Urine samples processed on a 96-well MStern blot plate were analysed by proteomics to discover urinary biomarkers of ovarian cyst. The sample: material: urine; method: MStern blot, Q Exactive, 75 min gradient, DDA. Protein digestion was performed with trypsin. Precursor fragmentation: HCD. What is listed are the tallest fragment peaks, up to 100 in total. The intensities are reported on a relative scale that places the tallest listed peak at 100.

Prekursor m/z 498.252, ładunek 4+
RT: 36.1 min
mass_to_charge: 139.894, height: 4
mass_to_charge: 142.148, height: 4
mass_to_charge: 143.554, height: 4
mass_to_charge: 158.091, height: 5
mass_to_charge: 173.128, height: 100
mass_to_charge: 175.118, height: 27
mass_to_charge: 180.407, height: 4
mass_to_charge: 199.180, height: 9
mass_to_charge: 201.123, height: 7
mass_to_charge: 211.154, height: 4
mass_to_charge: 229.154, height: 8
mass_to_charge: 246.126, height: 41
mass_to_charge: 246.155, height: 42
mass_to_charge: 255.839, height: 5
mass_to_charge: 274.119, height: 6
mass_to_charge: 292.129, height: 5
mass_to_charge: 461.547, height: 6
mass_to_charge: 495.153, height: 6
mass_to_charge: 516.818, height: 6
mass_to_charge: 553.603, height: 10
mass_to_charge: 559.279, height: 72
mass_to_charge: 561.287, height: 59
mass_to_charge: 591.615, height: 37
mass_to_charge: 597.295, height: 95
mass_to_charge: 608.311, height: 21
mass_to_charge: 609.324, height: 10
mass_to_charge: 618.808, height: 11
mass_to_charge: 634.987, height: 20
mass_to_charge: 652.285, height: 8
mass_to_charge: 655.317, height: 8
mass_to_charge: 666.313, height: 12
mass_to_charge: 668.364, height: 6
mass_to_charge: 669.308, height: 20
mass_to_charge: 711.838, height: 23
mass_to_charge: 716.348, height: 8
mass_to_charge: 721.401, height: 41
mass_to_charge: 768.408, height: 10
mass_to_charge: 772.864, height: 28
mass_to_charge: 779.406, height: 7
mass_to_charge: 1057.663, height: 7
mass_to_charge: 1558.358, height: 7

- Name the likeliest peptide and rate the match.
  1. SLNPRWDGERLYQEAR, almost certain, 99%

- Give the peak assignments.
  y1-NH3 at 158.091, a2 at 173.128, y1 at 175.118, b2 at 201.123, y2 at 246.155, YQ internal at 292.129, y13+++ at 559.279, y9++ at 561.287, y14+++ at 597.295, y15+++ at 634.987, y5 at 666.313, y11++ at 711.838, y6 at 779.406

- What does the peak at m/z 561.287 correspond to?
  At m/z 561.287: y9++, corresponding to the last 9 residues (GERLYQEAR), charge 2+.

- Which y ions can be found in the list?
  y1, y2, y5, y6, y9, y11, y13, y14 and y15.

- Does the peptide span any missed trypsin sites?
  The missed-cleavage count is 2, with no cut after R5 and R10.